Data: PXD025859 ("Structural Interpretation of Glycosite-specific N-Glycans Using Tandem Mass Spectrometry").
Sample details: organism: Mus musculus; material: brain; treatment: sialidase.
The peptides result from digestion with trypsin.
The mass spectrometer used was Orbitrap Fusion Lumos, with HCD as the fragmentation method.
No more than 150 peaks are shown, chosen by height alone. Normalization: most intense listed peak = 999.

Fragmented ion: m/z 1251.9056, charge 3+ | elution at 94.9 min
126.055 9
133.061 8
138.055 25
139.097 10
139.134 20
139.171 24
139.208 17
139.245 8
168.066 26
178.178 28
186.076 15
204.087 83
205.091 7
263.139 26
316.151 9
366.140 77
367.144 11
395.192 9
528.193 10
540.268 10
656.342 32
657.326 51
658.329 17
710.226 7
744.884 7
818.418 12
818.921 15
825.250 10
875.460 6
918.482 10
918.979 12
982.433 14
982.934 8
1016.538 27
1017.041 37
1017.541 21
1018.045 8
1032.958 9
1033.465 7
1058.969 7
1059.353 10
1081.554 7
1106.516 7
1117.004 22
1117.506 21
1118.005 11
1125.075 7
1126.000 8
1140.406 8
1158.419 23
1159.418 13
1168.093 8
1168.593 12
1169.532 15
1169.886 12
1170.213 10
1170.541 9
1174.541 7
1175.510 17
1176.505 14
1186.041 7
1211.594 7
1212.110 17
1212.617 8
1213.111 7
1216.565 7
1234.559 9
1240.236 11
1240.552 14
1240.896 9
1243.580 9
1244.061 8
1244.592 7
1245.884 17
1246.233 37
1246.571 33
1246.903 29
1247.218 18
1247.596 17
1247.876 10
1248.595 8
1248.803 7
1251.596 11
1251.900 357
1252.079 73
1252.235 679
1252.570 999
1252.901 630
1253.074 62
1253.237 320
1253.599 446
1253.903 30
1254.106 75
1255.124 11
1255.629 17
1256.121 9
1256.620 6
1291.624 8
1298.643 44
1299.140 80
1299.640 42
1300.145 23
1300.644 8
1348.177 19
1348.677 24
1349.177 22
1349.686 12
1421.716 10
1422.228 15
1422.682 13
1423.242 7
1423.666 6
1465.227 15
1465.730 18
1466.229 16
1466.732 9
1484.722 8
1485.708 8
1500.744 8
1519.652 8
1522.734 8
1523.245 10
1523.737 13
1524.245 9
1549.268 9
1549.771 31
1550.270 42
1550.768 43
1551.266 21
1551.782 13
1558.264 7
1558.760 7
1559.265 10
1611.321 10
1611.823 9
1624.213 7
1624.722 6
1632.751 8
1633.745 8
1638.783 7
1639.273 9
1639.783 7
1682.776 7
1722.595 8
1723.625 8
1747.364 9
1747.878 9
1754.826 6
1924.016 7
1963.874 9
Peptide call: SC[Carbamidomethyl]GSSC[Carbamidomethyl]ADSFVSSSSSQ[Deamidated]PVSIFSTSQVHDLIFWR
Probability: 85%
Alternatives: none of these, probability 15%
Elemental formula: C161H241N43O57S2
Calculated mass: 3752.6723 Da
Matched intensity: 60%
Neutral mass: 3752.695 Da
Stretches of unproven order: S1-C6, S15-Q17, P18-V19, S20-I21, S23-R34
Annotated peaks: 710.226 [b7] | 744.884 [y12 2+] | 818.418 [y13 2+] | 818.921 [y13 2+ isotope] | 825.250 [b8] | 918.482 [y15 2+] | 918.979 [y15 2+ isotope] | 1016.538 [y17 2+] | 1017.041 [y17 2+ isotope] | 1017.541 [y17 2+ 2nd isotope] | 1018.045 [y17 2+ 3rd isotope] | 1059.353 [b10] | 1140.406 [b11-H2O] | 1158.419 [b11] | 1159.418 [b11 isotope] | 1168.093 [y20 2+] | 1168.593 [y20 2+ isotope] | 1211.594 [y21 2+] | 1245.884 [p-H2O 3+] | 1251.900 [p 3+] | 1252.235 [p 3+ isotope] | 1252.570 [p 3+ 2nd isotope] | 1252.901 [p 3+ 3rd isotope] | 1298.643 [y23 2+] | 1299.140 [y23 2+ isotope] | 1299.640 [y23 2+ 2nd isotope] | 1300.145 [y23 2+ 3rd isotope] | 1348.177 [y24 2+] | 1348.677 [y24 2+ isotope] | 1349.177 [y24 2+ 2nd isotope] | 1349.686 [y24 2+ 3rd isotope] | 1421.716 [y25 2+] | 1422.228 [y25 2+ isotope] | 1465.227 [y26 2+] | 1465.730 [y26 2+ isotope] | 1466.229 [y26 2+ 2nd isotope] | 1466.732 [y26 2+ 3rd isotope] | 1522.734 [y27 2+] | 1523.245 [y27 2+ isotope] | 1523.737 [y27 2+ 2nd isotope] | 1524.245 [y27 2+ 3rd isotope] | 1549.268 [y28-H2O 2+] | 1549.771 [y28-H2O 2+ isotope] | 1550.270 [y28-H2O 2+ 2nd isotope] | 1550.768 [y28-H2O 2+ 3rd isotope] | 1558.264 [y28 2+] | 1558.760 [y28 2+ isotope] | 1559.265 [y28 2+ 2nd isotope]